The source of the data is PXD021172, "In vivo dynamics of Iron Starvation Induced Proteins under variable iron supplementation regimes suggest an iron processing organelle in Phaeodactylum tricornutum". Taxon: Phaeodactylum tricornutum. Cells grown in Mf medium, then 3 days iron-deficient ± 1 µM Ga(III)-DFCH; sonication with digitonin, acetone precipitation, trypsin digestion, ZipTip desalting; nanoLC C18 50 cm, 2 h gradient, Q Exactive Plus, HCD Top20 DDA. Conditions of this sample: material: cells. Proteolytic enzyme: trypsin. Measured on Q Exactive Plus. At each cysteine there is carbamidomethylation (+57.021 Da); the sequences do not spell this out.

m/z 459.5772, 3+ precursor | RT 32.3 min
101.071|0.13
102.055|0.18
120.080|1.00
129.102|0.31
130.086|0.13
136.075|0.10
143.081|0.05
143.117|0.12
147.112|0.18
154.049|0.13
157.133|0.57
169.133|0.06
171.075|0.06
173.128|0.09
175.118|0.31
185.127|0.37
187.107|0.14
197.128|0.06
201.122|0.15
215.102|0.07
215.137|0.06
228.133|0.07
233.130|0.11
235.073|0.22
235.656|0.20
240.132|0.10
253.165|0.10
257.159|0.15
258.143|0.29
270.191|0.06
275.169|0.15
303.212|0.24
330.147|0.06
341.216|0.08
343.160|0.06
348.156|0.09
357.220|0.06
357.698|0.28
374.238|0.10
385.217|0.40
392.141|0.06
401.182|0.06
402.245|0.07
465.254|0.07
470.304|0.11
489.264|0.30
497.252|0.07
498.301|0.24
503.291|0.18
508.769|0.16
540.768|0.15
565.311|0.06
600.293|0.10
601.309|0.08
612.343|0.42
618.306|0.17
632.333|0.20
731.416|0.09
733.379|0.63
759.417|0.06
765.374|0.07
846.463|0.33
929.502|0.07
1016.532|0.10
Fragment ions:
120.080,immonium F
612.343,b5
385.217,b3
129.102,y1-H2O
489.264,y4
258.143,y2-NH3
498.301,b4
147.112,y1
102.055,immonium E
618.306,y5
275.169,y2
257.159,y2-H2O
101.071,immonium Q
130.086,y1-NH3
470.304,a4
374.238,y3
600.293,y5-H2O
253.165,b2-NH3
731.416,a6
765.374,y6
357.220,a3
759.417,b6
270.191,b2
392.141,int FED
343.160,int DIN
Peptide matches:
#1 LRDINFEDVQK (prob. 99%)
Elemental formula: C60H97N17O20 | Calculated mass: 1375.7096 Da | Cleavages seen: 9 of 10 | Source protein: NmrA-like domain-containing protein (ycf39, A0A6B9XSA1) | Residues: 303-313 | Protein's organism: Phaeodactylum tricornutum | Neutral mass: 1375.710 Da | Order taken from the database: L1-R2